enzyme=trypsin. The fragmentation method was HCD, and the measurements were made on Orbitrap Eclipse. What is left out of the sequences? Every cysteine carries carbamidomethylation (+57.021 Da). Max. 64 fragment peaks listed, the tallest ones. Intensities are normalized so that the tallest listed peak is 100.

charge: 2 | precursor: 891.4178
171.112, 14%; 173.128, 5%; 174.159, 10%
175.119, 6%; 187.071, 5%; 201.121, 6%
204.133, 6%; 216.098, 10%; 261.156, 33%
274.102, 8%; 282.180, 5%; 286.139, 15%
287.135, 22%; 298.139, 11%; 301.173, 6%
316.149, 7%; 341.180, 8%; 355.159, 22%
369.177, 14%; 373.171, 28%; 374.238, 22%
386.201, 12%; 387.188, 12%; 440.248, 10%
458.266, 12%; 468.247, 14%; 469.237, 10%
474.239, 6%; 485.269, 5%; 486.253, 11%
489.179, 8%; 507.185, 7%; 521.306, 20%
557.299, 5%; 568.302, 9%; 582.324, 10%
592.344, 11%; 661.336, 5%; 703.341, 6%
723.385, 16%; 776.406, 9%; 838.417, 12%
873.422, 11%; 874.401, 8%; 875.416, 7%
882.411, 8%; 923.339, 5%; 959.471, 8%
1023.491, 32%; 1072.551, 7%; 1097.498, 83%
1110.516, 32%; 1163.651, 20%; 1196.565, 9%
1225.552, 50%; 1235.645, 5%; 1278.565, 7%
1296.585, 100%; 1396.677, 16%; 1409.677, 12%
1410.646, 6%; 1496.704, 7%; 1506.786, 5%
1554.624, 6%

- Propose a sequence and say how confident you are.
  VADSIADSGQDMAFLGGK
Estimated probability: 0.99

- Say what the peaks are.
  171.112,b2
173.128,SI-CO internal
187.071,AD internal
201.121,SI internal
204.133,y2
261.156,y3
274.102,ADS internal
286.139,b3
298.139,DSI-H2O internal
316.149,DSI internal
355.159,b4-H2O
373.171,b4
374.238,y4
387.188,ADSI internal
468.247,b5-H2O
486.253,b5
521.306,y5
557.299,b6
592.344,y6
723.385,y7
838.417,y8
882.411,precursor-H2O^2+
1023.491,y10
1110.516,y11
1225.552,y12
1278.565,y13-H2O
1296.585,y13
1409.677,y14
1496.704,y15

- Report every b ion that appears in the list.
  b2, b3, b4, b5 and b6.

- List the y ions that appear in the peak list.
  y2, y3, y4, y5, y6, y7, y8, y10, y11, y12, y13, y14 and y15.

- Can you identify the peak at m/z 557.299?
  The annotation at m/z 557.299 is b6, which stands for the first 6 residues (VADSIA), charge 1+.